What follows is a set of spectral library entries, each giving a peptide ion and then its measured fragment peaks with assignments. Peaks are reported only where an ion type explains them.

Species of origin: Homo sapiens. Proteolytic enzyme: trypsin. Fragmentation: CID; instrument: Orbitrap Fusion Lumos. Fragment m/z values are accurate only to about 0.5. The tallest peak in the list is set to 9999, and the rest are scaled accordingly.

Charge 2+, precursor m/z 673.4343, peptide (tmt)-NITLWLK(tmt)
316.2: 683 (a1)
344.2: 5156 (b1)
376.3: 7768 (y1)
429.3: 2990 (a2)
457.3: 5019 (b2)
489.3: 6098 (y2)
490.2: 898 (y2 M+1)
540.3: 1006 (b3-H2O)
558.3: 5981 (b3)
653.4: 3398 (b4-H2O)
657.4: 1340 (y3-H2O)
664.7: 7885 (precursor-H2O++)
788.5: 4377 (y4)
829.5: 1002 (a5)
857.5: 6147 (b5)
858.4: 507 (b5 M+1)
889.6: 9999 (y5)
890.6: 567 (y5 M+1)
970.6: 4628 (b6)
1002.6: 3435 (y6)
Match confidence: 0.95

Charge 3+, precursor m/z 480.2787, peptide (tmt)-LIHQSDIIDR
175.1: 695 (y1)
290.2: 484 (y2)
297.3: 1211 (b3++)
343.3: 341 (b1)
361.2: 4096 (b4++)
403.2: 1329 (y3)
404.8: 1621 (b5++)
414.8: 3149 (y7-H2O++)
423.8: 756 (y7++)
456.3: 2480 (b2)
457.3: 206 (b2 M+1)
462.3: 3078 (b6++)
474.4: 9999 (precursor-H2O+++)
492.3: 202 (y8++)
516.3: 1143 (y4)
517.3: 196 (y4 M+1)
518.8: 979 (b7++)
565.4: 384 (a3)
593.4: 4309 (b3)
594.4: 435 (b3 M+1)
631.3: 1349 (y5)
632.2: 236 (y5 M+1)
632.9: 2590 (b9++)
718.3: 3864 (y6)
719.3: 508 (y6 M+1)
829.3: 287 (y7-NH3)
846.4: 946 (y7)
Match confidence: 0.99

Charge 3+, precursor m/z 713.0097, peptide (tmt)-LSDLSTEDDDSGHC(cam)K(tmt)
337.3: 3737 (y3++)
343.2: 654 (b1)
365.9: 1160 (y4++)
376.3: 3232 (y1)
377.3: 592 (y1 M+1)
409.4: 5620 (y5++)
466.9: 3466 (y6++)
515.5: 736 (y7-H2O++)
524.4: 4050 (y7++)
536.3: 9999 (y2)
537.3: 3274 (y2 M+1)
545.3: 4123 (b3)
546.3: 1481 (b3 M+1)
581.9: 2121 (y8++)
646.5: 651 (y9++)
658.4: 1444 (b4)
659.3: 750 (b4 M+1)
673.4: 1444 (y3)
695.3: 1020 (b11-H2O++)
697.3: 855 (y10++)
707.3: 2284 (precursor-H2O+++)
730.3: 1435 (y4)
731.4: 828 (y4 M+1)
740.7: 965 (y11++)
745.4: 1038 (b5)
796.7: 894 (y12++)
801.7: 3288 (b13++)
817.4: 798 (y5)
846.5: 735 (b6)
881.8: 1813 (b14++)
898.3: 1681 (y14++)
975.5: 1219 (b7)
976.5: 804 (b7 M+1)
1090.5: 1783 (b8)
1205.5: 1070 (b9)
1320.5: 1631 (b10)
1464.6: 1223 (b12)
Match confidence: 0.99